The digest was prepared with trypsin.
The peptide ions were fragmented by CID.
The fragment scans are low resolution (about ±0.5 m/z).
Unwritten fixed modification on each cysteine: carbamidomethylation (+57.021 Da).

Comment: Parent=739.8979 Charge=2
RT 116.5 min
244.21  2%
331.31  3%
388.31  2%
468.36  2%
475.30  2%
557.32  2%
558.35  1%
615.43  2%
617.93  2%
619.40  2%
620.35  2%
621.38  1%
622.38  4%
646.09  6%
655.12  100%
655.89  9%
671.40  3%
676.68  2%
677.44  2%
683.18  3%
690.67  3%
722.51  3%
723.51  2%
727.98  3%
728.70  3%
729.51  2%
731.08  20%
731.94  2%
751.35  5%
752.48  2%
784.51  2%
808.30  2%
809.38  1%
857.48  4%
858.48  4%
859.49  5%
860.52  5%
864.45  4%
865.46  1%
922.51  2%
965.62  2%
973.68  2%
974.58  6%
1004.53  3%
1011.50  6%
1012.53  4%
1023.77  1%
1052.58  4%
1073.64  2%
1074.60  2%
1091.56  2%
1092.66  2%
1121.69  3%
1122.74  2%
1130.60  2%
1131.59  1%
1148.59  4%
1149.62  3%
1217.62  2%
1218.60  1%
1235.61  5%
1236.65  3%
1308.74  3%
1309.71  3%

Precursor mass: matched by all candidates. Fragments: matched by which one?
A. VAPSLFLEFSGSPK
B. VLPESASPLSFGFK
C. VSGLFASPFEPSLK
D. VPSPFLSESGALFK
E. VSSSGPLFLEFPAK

A
Matching the b and y ions to the spectrum gives 19 for A, 1 for B, 5 for C, 5 for D and 1 for E.

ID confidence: 99%
Marked peaks:
y2 244.21
y3 331.31
y5 475.30
b6 615.43
y6 622.38
y12^2 655.12
precursor-H2O^2 731.08
y7 751.35
y7 isotope 752.48
b8 857.48
y8 864.45
y8 isotope 865.46
b9 1004.53
y9 1011.50
y9 isotope 1012.53
b10 1091.56
b11 1148.59
b11 isotope 1149.62
b12 1235.61
b12 isotope 1236.65
y12 1308.74
y12 isotope 1309.71